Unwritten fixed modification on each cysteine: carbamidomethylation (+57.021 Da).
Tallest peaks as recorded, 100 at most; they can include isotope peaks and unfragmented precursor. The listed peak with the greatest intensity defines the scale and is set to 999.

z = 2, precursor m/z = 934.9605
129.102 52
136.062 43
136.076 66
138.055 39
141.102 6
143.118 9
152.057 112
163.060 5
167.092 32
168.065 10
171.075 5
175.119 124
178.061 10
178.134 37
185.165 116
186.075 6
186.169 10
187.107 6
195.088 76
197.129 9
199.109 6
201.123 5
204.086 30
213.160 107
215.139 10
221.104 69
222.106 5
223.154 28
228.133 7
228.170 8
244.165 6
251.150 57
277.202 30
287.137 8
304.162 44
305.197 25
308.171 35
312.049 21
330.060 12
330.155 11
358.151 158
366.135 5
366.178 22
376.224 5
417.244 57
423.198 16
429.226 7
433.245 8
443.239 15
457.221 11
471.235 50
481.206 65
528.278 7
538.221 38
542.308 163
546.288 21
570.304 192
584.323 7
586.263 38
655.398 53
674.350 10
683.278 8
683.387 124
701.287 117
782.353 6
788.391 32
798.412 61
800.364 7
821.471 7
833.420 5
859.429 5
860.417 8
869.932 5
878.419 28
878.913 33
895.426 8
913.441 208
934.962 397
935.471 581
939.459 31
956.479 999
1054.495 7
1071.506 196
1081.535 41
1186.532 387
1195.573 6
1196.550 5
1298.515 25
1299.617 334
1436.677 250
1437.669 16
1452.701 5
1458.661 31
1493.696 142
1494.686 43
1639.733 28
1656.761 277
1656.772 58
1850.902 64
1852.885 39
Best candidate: IVYGHLDDPANQEIER
Confidence: firm
Modifications: none | Calculated monoisotopic mass: 1867.9064 Da | Precursor mass error: +0.0 ppm | Precursor neutral mass: 1867.906 Da | Order not shown by the fragments: none
Interpreted peaks:
y1	175.12
y2	304.16
y3	417.24
y4	546.29
y5	674.35
y6	788.39
y7	859.43
y8	956.48
y9	1071.51
y10	1186.53
y11	1299.62
y12	1436.68
y13	1493.70
y14	1656.76
y15^2+	878.42
b2	213.16
b3	376.22
b4	433.25
b5	570.30
b6	683.39
b7	798.41
b8	913.44
b8^2+	457.22
b10	1081.54
b11	1195.57
y2-NH3	287.14
y4-H2O	528.28
y8-NH3	939.46
y14-NH3	1639.73
b8-H2O	895.43
a2	185.17
a5	542.31
p^2+	934.96
int(GH-CO)	167.09
int(GH)	195.09
int(HL-CO)	223.15
int(HL)	251.15
int(GHL)	308.17
int(YGH)	358.15
int(HLD)	366.18
int(GHLD)	423.20
int(YGHL)	471.24
int(HLDD)	481.21
immonium Y	136.08
a2 13C	186.17
y15^2+ 13C	878.91
p^2+ 13C	935.47
y12 13C	1437.67

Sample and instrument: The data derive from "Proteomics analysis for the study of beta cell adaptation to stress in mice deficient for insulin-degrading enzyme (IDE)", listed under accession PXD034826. The sample is from Mus musculus. The study asks how deficiency of insulin-degrading enzyme (IDE) affects protein homeostasis and the unfolded protein response in pancreatic beta cells. Islets from three IDE knockout and three wild-type non-obese diabetic (NOD) mice were compared by label-free proteomics, each sample injected three times. Sample conditions: strain: NOD; material: pancreatic islets. Protease for the digest: trypsin. Spectrometer: timsTOF. Multiply charged fragments may be listed at their singly charged m/z, since the data were charge-deconvoluted.